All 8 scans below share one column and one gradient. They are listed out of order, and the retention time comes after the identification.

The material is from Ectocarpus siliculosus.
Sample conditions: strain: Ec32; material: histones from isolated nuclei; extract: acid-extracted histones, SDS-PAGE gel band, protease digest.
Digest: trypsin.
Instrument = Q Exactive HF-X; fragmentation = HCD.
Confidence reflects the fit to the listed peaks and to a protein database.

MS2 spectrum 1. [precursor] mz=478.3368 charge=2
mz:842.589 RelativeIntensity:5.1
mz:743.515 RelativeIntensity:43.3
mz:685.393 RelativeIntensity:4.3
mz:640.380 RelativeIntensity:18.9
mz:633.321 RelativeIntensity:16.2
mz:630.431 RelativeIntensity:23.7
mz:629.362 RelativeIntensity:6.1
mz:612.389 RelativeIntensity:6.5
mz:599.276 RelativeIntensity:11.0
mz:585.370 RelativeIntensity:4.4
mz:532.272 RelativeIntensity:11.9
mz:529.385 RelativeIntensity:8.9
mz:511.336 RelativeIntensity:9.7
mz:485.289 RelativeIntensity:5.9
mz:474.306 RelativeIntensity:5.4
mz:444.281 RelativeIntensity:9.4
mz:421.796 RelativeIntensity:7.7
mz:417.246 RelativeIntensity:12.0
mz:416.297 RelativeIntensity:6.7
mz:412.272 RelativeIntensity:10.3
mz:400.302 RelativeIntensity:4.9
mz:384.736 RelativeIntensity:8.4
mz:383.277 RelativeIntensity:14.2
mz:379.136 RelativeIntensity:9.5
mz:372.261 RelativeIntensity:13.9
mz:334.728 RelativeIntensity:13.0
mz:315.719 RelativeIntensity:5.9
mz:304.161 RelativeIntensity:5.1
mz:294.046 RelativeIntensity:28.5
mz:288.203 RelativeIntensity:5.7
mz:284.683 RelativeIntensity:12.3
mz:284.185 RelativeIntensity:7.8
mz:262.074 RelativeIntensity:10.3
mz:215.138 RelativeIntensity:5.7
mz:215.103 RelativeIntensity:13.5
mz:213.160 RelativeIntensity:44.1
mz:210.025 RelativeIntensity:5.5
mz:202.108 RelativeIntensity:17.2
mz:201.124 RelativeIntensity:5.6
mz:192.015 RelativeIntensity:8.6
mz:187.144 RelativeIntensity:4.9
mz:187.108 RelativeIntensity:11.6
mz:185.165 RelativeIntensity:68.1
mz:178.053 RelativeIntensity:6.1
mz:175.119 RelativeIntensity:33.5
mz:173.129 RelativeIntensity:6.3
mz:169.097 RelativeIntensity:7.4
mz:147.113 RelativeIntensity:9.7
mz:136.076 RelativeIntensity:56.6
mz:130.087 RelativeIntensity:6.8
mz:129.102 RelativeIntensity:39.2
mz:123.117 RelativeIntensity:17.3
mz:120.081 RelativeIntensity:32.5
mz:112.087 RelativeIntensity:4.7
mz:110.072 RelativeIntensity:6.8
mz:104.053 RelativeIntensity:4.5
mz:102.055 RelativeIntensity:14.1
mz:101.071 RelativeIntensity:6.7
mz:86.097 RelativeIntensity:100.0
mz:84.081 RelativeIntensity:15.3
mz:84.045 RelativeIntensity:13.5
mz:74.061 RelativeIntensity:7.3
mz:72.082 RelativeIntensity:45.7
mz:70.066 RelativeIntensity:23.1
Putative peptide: IVLTIIKR
Est. probability: 0.99
Competing matches: none
Identified fragments: 175.119 (y1) | 416.297 (y3) | 529.385 (y4) | 630.431 (y5) | 315.719 (y5(2+)) | 743.515 (y6) | 372.261 (y6(2+)) | 842.589 (y7) | 421.796 (y7(2+)) | 213.160 (b2) | 185.165 (a2) | 187.144 (LT-CO internal) | 215.138 (LT internal) | 72.082 (Imm-V) | 74.061 (Imm-T) | 84.081 (Imm-K-NH3) | 86.097 (Imm-L/I) | 112.087 (Imm-R-NH3)
Likely co-fragmented peptide: RLLQEYTDIER, 3+, precursor 479.26. Ions: 304.161 (y2) | 383.277 (b3) | 417.246 (y3) | 511.336 (b4) | 532.272 (y4) | 633.321 (y5) | 640.380 (b5)
Eluted at 45.1 min

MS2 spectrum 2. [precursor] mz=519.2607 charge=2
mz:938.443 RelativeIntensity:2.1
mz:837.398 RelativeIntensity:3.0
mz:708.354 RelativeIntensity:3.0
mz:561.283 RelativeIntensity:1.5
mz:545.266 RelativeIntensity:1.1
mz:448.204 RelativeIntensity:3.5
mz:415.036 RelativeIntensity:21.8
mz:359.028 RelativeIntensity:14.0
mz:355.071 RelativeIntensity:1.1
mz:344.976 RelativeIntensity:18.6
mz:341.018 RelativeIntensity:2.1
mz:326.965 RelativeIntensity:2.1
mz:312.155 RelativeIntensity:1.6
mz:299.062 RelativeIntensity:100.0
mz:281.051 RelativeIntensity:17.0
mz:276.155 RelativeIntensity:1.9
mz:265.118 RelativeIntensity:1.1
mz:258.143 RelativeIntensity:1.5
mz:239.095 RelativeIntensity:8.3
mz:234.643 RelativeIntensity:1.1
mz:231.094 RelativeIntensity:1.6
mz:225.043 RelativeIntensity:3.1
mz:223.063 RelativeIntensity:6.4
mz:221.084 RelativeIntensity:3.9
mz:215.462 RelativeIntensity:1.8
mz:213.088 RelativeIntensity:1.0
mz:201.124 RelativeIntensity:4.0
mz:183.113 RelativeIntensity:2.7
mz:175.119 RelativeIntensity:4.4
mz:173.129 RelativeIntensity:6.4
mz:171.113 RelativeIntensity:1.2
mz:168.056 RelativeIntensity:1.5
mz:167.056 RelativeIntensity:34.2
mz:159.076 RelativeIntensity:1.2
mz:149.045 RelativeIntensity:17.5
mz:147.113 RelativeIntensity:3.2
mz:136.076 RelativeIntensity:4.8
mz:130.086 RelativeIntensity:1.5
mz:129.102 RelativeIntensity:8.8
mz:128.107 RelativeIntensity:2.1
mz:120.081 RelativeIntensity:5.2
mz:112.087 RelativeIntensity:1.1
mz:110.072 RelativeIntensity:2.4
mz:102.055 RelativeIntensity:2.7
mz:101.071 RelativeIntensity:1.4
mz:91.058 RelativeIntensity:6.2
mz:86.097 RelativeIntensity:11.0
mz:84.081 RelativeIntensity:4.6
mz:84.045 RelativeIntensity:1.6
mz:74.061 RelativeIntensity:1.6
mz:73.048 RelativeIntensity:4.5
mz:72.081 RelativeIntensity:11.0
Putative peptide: VTEFLGDEK
Est. probability: 0.99
Competing matches: none
Identified fragments: 147.113 (y1) | 276.155 (y2) | 448.204 (y4) | 561.283 (y5) | 708.354 (y6) | 837.398 (y7) | 938.443 (y8) | 201.124 (b2) | 129.102 (y1-H2O) | 130.086 (y1-NH3) | 258.143 (y2-H2O) | 183.113 (b2-H2O) | 312.155 (b3-H2O) | 173.129 (a2) | 72.081 (Imm-V) | 74.061 (Imm-T) | 84.045 (Imm-E-H2O) | 84.081 (Imm-K-NH3) | 86.097 (Imm-L/I) | 102.055 (Imm-E) | 120.081 (Imm-F)
Eluted at 40.8 min

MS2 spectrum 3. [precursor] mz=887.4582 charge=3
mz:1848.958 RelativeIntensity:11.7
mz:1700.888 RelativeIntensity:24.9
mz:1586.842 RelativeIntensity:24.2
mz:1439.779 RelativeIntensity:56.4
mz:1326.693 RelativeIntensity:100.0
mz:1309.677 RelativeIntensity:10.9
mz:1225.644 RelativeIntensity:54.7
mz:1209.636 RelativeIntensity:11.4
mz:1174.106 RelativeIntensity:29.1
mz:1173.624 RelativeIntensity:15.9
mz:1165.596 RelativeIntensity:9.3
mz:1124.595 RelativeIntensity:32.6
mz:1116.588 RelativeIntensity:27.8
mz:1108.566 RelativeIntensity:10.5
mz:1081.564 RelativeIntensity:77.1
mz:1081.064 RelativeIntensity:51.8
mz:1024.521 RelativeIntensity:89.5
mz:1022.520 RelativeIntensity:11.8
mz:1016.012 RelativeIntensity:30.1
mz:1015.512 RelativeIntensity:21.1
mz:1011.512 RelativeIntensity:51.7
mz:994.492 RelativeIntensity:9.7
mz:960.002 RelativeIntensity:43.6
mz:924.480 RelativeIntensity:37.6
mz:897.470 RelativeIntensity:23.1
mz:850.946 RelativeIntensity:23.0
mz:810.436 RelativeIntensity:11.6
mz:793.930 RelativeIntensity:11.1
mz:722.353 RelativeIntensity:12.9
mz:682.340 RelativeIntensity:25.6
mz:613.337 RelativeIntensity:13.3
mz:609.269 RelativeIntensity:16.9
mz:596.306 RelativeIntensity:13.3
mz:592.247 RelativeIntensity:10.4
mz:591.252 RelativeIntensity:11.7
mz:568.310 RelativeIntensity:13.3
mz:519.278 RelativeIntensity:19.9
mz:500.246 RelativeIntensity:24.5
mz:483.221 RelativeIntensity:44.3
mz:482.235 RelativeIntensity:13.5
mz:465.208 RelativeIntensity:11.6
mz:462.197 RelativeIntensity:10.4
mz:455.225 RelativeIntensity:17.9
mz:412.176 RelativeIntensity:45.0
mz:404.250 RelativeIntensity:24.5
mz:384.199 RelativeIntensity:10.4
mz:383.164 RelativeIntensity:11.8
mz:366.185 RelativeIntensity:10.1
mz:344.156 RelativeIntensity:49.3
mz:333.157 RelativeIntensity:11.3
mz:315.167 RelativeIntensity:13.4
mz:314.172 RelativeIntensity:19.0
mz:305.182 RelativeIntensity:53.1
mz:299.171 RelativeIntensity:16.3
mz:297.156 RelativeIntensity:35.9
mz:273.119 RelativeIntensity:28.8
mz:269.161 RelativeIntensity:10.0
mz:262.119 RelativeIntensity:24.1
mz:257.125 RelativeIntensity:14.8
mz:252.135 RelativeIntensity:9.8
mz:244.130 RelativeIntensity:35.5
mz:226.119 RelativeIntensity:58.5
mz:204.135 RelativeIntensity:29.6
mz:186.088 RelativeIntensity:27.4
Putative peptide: GVSANAIEAFNFLTTLNSKYDVTGK
Est. probability: 0.99
Competing matches: none
Identified fragments: 204.135 (y2) | 305.182 (y3) | 404.250 (y4) | 519.278 (y5) | 682.340 (y6) | 810.436 (y7) | 897.470 (y8) | 1011.512 (y9) | 1124.595 (y10) | 1225.644 (y11) | 1326.693 (y12) | 1439.779 (y13) | 1586.842 (y14) | 793.930 (y14(2+)) | 1700.888 (y15) | 850.946 (y15(2+)) | 924.480 (y16(2+)) | 960.002 (y17(2+)) | 1024.521 (y18(2+)) | 1081.064 (y19(2+)) | 1116.588 (y20(2+)) | 244.130 (b3) | 315.167 (b4) | 500.246 (b6) | 613.337 (b7) | 333.157 (y6-NH3(2+)) | 994.492 (y9-NH3) | 1309.677 (y12-NH3) | 1015.512 (y18-H2O(2+)) | 1016.012 (y18-NH3(2+)) | 226.119 (b3-H2O) | 297.156 (b4-H2O) | 482.235 (b6-H2O) | 483.221 (b6-NH3) | 596.306 (b7-NH3) | 186.088 (AN internal) | 257.125 (ANA internal) | 262.119 (FN internal) | 273.119 (SAN internal) | 299.171 (NAI internal) | 314.172 (AIE internal) | 344.156 (SANA internal) | 462.197 (EAFN internal) | 1081.564 (y19(2+) 13C)
Eluted at 92.3 min

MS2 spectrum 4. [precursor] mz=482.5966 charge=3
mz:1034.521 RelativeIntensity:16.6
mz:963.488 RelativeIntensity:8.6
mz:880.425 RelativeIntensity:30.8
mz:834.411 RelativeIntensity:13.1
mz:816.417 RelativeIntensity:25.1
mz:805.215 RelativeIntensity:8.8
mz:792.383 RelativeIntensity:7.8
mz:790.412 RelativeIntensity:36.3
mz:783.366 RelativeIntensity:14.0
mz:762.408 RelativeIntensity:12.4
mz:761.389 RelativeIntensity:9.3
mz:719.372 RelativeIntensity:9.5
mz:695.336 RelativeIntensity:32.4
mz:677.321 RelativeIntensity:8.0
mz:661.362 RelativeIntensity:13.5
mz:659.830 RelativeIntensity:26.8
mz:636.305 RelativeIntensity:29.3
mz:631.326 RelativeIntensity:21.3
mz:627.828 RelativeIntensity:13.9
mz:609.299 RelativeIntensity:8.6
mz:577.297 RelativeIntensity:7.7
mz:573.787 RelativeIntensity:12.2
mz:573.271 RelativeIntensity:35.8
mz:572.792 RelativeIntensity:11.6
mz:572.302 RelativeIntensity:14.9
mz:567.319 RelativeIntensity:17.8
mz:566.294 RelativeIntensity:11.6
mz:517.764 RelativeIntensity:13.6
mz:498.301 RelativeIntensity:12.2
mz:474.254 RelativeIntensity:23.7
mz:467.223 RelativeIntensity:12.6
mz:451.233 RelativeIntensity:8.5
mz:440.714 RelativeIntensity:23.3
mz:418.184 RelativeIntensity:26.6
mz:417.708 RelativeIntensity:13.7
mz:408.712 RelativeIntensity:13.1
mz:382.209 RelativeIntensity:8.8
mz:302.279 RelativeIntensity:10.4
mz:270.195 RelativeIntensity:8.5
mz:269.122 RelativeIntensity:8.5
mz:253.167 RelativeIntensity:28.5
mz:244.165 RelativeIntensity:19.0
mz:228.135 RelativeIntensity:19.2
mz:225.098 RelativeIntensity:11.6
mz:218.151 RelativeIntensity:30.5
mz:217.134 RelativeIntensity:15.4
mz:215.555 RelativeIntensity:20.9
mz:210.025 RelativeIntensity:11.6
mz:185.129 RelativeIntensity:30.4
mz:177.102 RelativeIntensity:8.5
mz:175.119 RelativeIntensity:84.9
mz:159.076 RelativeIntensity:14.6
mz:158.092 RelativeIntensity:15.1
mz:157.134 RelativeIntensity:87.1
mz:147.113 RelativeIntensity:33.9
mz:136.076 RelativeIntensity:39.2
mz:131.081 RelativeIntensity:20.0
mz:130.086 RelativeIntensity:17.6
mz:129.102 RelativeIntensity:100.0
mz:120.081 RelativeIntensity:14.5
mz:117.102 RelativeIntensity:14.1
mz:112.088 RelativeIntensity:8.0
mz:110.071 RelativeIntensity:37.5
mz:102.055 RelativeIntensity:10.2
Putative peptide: AIVQATTHYKDAK
Est. probability: 0.99
Competing matches: none
Identified fragments: 147.113 (y1) | 218.151 (y2) | 761.389 (y6) | 963.488 (y8) | 1034.521 (y9) | 517.764 (y9(2+)) | 631.326 (y11(2+)) | 185.129 (b2) | 129.102 (y1-H2O) | 130.086 (y1-NH3) | 572.792 (y10-H2O(2+)) | 567.319 (b6-NH3) | 157.134 (a2) | 110.071 (Imm-H) | 136.076 (Imm-Y)
Eluted at 23.3 min

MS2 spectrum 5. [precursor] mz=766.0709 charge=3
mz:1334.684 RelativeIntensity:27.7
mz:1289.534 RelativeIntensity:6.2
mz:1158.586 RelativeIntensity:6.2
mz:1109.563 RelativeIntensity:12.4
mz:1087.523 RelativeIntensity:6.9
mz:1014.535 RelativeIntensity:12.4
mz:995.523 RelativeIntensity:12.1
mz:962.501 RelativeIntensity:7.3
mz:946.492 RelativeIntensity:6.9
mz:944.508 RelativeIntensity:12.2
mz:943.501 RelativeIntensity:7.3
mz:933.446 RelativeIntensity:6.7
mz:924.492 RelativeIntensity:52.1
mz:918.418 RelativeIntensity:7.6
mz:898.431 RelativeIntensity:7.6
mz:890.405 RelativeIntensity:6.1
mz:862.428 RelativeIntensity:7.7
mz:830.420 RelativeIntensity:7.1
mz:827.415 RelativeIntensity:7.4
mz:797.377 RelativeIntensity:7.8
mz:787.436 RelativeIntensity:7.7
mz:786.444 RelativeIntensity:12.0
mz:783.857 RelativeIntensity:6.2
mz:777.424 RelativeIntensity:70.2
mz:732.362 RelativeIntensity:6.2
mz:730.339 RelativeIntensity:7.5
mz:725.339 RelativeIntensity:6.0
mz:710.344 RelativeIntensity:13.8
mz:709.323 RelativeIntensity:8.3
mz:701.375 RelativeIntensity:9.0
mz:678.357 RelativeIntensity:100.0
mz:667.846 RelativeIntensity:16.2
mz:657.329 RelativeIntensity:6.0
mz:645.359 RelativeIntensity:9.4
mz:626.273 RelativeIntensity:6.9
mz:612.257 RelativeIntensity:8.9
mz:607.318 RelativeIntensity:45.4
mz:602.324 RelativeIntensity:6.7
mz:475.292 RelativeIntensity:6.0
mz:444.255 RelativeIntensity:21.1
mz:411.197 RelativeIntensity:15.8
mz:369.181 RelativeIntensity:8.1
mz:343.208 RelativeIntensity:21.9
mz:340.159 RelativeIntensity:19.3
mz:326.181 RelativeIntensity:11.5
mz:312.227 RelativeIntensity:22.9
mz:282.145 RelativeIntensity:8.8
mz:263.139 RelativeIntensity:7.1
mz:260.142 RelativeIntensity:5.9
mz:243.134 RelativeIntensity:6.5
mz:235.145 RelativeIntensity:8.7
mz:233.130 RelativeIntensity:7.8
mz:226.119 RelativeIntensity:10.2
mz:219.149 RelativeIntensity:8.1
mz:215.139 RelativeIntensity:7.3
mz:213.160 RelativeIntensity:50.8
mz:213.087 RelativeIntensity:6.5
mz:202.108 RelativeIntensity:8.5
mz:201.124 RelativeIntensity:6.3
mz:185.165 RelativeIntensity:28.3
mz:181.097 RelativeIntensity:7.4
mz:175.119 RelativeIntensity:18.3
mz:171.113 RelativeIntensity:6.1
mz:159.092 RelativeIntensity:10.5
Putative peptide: IVVYTSPTTPGANAFVAYTPAR
Est. probability: 0.99
Competing matches: none
Identified fragments: 175.119 (y1) | 343.208 (y3) | 444.255 (y4) | 607.318 (y5) | 678.357 (y6) | 777.424 (y7) | 924.492 (y8) | 995.523 (y9) | 1109.563 (y10) | 1334.684 (y13) | 667.846 (y13(2+)) | 213.160 (b2) | 312.227 (b3) | 475.292 (b4) | 326.181 (y3-NH3) | 645.359 (b6-H2O) | 944.508 (b9-H2O) | 185.165 (a2) | 171.113 (VA internal) | 226.119 (PGA internal) | 235.145 (VY-CO internal) | 263.139 (VY internal) | 340.159 (PGAN internal) | 411.197 (PGANA internal)
Eluted at 74.4 min

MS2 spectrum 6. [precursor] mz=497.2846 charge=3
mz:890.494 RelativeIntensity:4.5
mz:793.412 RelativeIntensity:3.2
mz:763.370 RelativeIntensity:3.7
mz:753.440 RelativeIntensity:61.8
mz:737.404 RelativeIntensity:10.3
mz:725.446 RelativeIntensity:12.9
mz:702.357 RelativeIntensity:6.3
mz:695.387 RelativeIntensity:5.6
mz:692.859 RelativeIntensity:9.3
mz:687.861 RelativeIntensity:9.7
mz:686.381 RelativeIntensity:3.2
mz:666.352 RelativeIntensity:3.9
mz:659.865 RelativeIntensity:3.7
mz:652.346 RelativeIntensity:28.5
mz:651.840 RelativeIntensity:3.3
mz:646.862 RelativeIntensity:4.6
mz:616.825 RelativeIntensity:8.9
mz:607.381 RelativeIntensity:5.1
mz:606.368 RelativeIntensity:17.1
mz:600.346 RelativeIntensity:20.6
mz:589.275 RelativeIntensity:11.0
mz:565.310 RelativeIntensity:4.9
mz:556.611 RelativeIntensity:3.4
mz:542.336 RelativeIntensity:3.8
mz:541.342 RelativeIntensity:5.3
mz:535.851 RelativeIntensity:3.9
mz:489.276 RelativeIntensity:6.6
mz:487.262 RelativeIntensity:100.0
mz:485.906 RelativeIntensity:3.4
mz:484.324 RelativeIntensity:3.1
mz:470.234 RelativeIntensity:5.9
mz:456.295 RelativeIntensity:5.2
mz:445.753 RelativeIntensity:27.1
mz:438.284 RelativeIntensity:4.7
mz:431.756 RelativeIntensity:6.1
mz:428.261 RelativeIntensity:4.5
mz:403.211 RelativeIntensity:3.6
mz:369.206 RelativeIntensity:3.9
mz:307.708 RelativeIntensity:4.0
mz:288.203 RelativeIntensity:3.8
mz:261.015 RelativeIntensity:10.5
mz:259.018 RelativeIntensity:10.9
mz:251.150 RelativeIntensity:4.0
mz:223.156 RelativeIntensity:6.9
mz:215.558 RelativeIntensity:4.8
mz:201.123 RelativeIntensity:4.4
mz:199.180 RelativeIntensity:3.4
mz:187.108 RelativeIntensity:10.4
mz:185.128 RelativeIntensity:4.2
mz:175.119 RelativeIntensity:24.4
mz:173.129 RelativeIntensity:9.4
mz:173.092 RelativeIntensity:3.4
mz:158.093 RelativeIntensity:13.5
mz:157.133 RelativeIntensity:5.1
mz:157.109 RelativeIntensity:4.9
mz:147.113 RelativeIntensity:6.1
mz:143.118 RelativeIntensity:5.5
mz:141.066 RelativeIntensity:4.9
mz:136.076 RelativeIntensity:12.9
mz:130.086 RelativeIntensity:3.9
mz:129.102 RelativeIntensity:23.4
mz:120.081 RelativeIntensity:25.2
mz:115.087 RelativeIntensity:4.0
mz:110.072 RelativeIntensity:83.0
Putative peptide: RPIAPAFHIPSQR
Est. probability: 0.99
Competing matches: none
Identified fragments: 175.119 (y1) | 487.262 (y4) | 600.346 (y5) | 737.404 (y6) | 369.206 (y6(2+)) | 438.284 (b4) | 606.368 (b6) | 753.440 (b7) | 890.494 (b8) | 445.753 (b8(2+)) | 157.109 (y1-H2O) | 158.093 (y1-NH3) | 470.234 (y4-NH3) | 725.446 (a7) | 157.133 (IA-CO internal) | 185.128 (IA internal) | 223.156 (HI-CO internal) | 251.150 (HI internal) | 110.072 (Imm-H) | 120.081 (Imm-F)
Eluted at 40.9 min

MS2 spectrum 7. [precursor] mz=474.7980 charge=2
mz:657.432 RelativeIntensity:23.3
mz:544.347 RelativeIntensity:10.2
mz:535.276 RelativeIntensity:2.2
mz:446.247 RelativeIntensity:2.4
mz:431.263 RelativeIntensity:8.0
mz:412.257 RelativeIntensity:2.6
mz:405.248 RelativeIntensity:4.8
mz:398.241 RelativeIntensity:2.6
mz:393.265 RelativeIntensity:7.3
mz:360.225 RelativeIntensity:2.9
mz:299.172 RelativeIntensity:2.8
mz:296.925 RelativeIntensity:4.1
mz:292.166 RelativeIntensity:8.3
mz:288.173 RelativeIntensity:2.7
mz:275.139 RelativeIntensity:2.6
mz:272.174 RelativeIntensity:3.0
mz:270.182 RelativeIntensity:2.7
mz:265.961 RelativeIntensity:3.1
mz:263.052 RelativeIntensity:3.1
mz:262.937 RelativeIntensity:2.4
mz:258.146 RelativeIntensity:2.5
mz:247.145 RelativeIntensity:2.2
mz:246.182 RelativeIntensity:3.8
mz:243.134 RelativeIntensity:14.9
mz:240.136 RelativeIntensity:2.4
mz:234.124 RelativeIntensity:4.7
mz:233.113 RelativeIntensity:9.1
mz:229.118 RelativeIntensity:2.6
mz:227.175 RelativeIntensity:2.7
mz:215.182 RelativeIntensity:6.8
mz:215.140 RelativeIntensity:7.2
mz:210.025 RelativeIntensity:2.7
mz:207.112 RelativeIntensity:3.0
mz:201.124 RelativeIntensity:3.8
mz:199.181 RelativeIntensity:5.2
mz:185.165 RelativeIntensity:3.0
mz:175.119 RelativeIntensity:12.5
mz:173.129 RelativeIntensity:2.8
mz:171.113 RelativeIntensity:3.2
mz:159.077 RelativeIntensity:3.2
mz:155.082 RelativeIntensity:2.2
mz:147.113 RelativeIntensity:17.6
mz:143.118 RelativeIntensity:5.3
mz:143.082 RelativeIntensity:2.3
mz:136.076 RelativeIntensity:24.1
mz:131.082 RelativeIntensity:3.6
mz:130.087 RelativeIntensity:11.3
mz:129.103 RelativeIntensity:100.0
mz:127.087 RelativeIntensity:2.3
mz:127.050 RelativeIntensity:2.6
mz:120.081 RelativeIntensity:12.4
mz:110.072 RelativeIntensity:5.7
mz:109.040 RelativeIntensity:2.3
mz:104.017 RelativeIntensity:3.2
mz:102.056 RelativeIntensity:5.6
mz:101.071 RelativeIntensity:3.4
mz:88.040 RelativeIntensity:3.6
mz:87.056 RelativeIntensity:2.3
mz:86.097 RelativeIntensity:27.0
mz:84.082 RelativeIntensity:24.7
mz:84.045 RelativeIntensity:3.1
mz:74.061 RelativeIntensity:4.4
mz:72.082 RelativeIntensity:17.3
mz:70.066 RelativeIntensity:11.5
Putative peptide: YKIIANVK
Est. probability: 0.99
Competing matches: none
Identified fragments: 147.113 (y1) | 246.182 (y2) | 360.225 (y3) | 431.263 (y4) | 544.347 (y5) | 657.432 (y6) | 393.265 (y7(2+)) | 292.166 (b2) | 405.248 (b3) | 129.103 (y1-H2O) | 130.087 (y1-NH3) | 275.139 (b2-NH3) | 299.172 (IAN internal) | 398.241 (IANV internal) | 412.257 (IIAN internal) | 72.082 (Imm-V) | 84.082 (Imm-K-NH3) | 86.097 (Imm-L/I) | 87.056 (Imm-N) | 136.076 (Imm-Y)
Eluted at 30.1 min

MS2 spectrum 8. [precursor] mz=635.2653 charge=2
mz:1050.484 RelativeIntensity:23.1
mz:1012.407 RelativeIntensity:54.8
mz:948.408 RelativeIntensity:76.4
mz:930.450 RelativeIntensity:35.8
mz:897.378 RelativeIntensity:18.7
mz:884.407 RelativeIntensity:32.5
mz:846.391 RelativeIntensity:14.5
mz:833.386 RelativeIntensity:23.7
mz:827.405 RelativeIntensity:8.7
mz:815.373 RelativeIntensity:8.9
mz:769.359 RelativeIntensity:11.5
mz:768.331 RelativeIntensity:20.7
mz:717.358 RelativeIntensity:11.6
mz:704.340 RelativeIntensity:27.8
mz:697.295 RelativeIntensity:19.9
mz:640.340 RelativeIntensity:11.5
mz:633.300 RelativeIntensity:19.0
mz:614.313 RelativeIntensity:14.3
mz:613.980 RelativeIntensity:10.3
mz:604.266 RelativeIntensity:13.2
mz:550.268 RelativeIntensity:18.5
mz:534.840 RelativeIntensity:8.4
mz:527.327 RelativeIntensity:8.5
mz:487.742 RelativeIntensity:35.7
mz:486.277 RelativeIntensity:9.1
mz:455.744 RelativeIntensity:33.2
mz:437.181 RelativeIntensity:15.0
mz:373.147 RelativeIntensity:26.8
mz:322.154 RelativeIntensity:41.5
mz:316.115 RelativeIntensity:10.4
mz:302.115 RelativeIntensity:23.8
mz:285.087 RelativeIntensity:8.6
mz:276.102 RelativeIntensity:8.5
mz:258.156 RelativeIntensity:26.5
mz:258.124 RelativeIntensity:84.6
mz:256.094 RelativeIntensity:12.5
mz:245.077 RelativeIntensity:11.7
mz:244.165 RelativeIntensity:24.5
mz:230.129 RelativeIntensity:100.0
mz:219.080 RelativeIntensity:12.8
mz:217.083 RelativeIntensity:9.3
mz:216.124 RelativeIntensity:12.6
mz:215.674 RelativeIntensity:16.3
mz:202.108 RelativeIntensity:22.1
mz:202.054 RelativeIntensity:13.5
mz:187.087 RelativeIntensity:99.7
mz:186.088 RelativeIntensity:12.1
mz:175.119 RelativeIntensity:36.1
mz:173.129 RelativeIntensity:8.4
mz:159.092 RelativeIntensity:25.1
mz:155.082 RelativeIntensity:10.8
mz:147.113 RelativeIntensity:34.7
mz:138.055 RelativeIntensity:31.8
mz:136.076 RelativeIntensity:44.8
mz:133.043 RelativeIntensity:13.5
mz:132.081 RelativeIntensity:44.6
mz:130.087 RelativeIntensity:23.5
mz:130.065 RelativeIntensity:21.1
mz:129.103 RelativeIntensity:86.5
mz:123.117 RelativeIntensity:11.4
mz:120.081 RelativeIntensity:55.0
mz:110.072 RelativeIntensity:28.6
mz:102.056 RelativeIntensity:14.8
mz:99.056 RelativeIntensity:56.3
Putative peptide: AWDEAM(+15.99)LDM(+15.99)R
Est. probability: 0.99
Competing matches: none
Identified fragments: 175.119 (y1) | 322.154 (y2) | 437.181 (y3) | 550.268 (y4) | 697.295 (y5) | 768.331 (y6) | 897.378 (y7) | 1012.407 (y8) | 258.124 (b2) | 373.147 (b3) | 258.156 (y2-CH4SO) | 633.300 (y5-CH4SO) | 704.340 (y6-CH4SO) | 833.386 (y7-CH4SO) | 948.408 (y8-CH4SO) | 230.129 (a2) | 316.115 (DEA internal) | 102.056 (Imm-E) | 159.092 (Imm-W)
Eluted at 45.8 min